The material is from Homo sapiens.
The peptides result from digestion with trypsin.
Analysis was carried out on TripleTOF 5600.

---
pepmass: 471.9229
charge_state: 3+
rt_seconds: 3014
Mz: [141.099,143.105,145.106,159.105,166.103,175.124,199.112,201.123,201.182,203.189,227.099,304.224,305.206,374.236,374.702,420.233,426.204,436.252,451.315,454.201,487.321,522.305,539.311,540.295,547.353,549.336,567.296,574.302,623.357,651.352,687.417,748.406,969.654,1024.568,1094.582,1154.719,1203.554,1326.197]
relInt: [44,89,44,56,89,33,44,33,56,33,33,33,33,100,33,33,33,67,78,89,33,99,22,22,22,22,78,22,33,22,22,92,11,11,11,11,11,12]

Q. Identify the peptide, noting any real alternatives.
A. (+304.21)-C(+45.99)LVPEVTFR
Estimated probability: 0.99

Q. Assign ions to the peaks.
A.
522.305  y4
651.352  y5
748.406  y6
374.702  y6(2+)
454.201  b1
567.296  b2

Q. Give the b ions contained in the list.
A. b1 and b2.

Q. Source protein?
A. Enhancer of mRNA-decapping protein 3 (EDC3, Q96F86), residues 47 to 55.

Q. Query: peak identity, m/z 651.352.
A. Peak m/z 651.352 -> y5: the last 5 residues (EVTFR), charge 1+.